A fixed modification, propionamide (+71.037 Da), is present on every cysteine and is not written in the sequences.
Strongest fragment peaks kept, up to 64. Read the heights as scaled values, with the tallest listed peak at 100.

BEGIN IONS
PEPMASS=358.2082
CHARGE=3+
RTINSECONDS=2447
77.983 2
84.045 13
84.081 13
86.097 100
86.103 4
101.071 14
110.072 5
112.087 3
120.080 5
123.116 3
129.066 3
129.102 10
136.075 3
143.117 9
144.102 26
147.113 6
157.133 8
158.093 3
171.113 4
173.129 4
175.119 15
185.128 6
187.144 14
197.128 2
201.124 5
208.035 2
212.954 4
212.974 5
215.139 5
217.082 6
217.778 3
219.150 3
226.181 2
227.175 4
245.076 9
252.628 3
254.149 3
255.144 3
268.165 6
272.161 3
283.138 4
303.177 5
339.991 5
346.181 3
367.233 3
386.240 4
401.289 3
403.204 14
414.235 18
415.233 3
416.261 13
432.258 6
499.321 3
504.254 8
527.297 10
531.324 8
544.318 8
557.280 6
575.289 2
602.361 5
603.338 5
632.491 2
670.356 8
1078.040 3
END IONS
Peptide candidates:
1) VATILATGGNR - 0.99
Modified residues: none
Molecular formula: C45H81N15O15
Calculated mass: 1071.6037 Da
Share of listed intensity explained: 38%
Bond coverage: 7 of 10
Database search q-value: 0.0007
Protein match: Growth hormone inducible transmembrane protein (GHITM, Q3SZK3)
Residues: 333-343
Neutral mass: 1071.603 Da
Order not fixed by the main ion series: V1-A2, G9-N10
Peak assignments:
86.097  L/I immonium
112.087  R-NH3 immonium
143.117  a2
158.093  y1-NH3
171.113  b2
175.119  y1
252.628  y5 2+
254.149  b3-H2O
272.161  b3
346.181  y3
367.233  b4-H2O
403.204  y4
504.254  y5
557.280  y6-H2O
575.289  y6
670.356  y7-H2O

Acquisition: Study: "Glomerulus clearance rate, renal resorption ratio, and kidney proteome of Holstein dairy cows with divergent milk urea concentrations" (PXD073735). Species of origin: Bos taurus. The sample: strain: German Holstein; material: kidney cortex and medulla; medium: total mixed ration, 15% crude protein. Proteins were subjected to digestion with trypsin. Data were collected on Q Exactive HF.